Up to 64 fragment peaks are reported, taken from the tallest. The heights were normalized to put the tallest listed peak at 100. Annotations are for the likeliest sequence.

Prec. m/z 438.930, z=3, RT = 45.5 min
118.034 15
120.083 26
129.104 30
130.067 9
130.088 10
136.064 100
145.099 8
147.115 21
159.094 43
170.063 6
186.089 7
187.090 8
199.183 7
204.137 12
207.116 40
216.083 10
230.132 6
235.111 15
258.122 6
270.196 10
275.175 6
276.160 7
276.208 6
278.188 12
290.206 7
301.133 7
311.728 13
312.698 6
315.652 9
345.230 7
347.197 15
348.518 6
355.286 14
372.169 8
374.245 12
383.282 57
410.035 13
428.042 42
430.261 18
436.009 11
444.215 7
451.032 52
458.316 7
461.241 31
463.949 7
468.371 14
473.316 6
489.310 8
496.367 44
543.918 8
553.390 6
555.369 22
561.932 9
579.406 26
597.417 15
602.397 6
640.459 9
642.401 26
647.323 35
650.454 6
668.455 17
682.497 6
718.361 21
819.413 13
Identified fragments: 129.104 -> y1-H2O | 130.088 -> y1-NH3 | 147.115 -> y1 | 159.094 -> W immonium | 270.196 -> b2 | 276.160 -> y2 | 290.206 -> b5-H2O^2+ | 315.652 -> y5-NH3^2+ | 347.197 -> y3 | 355.286 -> a3 | 372.169 -> internal AWN | 383.282 -> b3 | 444.215 -> y4-NH3 | 461.241 -> y4 | 468.371 -> a4 | 496.367 -> b4 | 579.406 -> b5-H2O | 597.417 -> b5 | 640.459 -> a6 | 647.323 -> y5 | 668.455 -> b6 | 718.361 -> y6 | 819.413 -> y7
Candidates:
#1 RLILTAWNAEK | 99%
Molecular formula: C60H99N17O16 | Monoisotopic mass: 1313.7456 Da | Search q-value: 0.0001 | Precursor neutral mass: 1313.768 Da | Residues whose order the peaks leave open: R1-L2

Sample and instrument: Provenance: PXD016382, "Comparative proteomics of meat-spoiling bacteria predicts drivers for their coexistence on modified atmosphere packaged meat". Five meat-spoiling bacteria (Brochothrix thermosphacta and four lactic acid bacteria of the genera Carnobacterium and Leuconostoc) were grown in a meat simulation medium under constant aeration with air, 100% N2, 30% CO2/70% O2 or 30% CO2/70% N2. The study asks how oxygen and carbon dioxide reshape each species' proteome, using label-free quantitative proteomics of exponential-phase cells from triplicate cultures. Sample conditions: material: bacterial cells; medium: meat simulation medium; time: exponential growth phase. Proteolysis was carried out with trypsin. The instrument in this experiment was Q Exactive HF-X; ions were fragmented by HCD.